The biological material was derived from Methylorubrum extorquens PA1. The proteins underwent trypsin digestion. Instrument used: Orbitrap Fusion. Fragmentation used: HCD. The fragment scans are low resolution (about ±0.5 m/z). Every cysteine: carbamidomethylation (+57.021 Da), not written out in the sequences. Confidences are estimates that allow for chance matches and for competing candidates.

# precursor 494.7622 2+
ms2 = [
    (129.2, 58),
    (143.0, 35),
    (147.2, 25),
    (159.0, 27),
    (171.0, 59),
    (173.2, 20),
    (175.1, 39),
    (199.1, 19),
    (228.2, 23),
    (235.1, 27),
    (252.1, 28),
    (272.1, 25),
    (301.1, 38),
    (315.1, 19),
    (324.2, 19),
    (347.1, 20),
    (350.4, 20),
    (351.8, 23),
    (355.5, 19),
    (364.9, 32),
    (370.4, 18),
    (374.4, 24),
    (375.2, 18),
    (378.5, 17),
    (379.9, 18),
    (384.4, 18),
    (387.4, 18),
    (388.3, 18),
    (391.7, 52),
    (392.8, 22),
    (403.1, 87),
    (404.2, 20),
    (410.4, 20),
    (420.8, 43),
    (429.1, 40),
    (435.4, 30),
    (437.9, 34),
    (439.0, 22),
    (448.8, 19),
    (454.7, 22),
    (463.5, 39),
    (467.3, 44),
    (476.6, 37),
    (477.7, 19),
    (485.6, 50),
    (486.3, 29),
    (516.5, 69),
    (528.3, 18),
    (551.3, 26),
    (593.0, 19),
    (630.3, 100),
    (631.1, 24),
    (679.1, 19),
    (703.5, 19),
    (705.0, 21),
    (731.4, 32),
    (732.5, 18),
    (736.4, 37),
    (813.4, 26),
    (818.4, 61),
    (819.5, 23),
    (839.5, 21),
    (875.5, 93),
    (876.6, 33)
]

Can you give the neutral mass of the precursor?
Multiplying (m/z − 1.00728) by 2 gives a neutral mass of 987.510 Da.

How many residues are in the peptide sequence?
It contains 9 residues.

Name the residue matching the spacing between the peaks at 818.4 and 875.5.
A difference of 57.1 is observed; it matches glycine (G), residue mass 57.0.

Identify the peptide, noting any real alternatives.
IGSTNLNNR
Probability: 99%

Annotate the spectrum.
143.0 a(2), 171.0 b(2), 175.1 y(1), 272.1 y(2)-NH3, 403.1 y(3), 404.2 y(3) M+1, 485.6 precursor-H2O++, 516.5 y(4), 630.3 y(5), 631.1 y(5) M+1, 731.4 y(6), 732.5 y(6) M+1, 818.4 y(7), 819.5 y(7) M+1, 875.5 y(8), 876.6 y(8) M+1